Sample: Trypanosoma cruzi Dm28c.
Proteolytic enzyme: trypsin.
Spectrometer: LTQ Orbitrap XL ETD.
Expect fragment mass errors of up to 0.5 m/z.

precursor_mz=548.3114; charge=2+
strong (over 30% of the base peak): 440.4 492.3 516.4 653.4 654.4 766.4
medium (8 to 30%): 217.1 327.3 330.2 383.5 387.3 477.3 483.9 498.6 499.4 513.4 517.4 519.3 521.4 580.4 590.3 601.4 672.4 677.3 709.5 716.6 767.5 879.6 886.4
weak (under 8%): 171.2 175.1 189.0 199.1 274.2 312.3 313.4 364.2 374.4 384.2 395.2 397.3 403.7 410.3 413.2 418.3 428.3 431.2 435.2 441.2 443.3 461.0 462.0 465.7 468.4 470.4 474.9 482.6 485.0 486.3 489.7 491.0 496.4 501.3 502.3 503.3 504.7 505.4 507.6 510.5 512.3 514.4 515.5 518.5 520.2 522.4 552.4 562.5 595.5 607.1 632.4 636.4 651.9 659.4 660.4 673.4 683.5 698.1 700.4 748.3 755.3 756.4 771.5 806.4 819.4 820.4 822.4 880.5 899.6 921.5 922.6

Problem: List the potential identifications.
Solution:
1) SELLHELVR - high, 99%

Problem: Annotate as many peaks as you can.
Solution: {"y1": 175.1, "b2-18": 199.1, "b2": 217.1, "y2": 274.2, "b3-18": 312.3, "y5^2": 327.3, "b3": 330.2, "y3": 387.3, "y7^2": 440.4, "b4": 443.3, "y4": 516.4, "y4 iso1": 517.4, "b5": 580.4, "y5-17": 636.4, "y5": 653.4, "y5 iso1": 654.4, "y6": 766.4, "y6 iso1": 767.5, "b7": 822.4, "y7": 879.6, "y7 iso1": 880.5, "b8": 921.5}

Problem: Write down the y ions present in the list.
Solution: y1, y2, y3, y4, y5, y6 and y7.

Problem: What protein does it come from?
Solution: Flagellar attachment zone protein 1 (TCDM_07343, V5BAB9), residues 745 to 753.